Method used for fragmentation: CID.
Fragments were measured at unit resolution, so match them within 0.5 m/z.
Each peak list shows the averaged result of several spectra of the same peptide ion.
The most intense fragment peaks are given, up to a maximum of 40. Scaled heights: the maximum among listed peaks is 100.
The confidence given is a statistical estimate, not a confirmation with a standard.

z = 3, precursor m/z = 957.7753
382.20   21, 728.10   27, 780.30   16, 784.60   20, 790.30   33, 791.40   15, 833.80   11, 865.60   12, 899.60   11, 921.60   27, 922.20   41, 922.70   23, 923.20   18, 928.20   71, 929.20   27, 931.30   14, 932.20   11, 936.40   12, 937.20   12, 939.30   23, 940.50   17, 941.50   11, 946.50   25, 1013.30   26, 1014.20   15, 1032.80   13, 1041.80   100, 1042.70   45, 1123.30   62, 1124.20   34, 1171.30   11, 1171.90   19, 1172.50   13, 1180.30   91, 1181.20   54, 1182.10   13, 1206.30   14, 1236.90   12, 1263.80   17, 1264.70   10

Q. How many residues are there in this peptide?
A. 27 residues long.

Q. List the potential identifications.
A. Q(pyro)SNSLNYGGIGMVIGHEITHGFDDNGR (very strong, 99%)

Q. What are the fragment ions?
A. b4-H2O = 382.20, y13^2+ = 728.10, y7 = 780.30, y14^2+ = 784.60, b7 = 790.30, b7 M+1 = 791.40, y15^2+ = 833.80, y16^2+ = 899.60, y17^2+ = 928.20, y19^2+ = 1013.30, y20^2+ = 1041.80, y21^2+ = 1123.30, y22^2+ = 1180.30, b23^2+ = 1206.30, y23^2+ = 1236.90, b24^2+ = 1263.80

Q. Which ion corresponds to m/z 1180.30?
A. m/z 1180.30 is labelled y22^2+, which refers to the last 22 residues (NYGGIGMVIGHEITHGFDDNGR), charge 2+.

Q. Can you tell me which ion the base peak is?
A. The ion y20^2+ gives the peak at m/z 1041.80; it corresponds to the last 20 residues (GGIGMVIGHEITHGFDDNGR), charge 2+.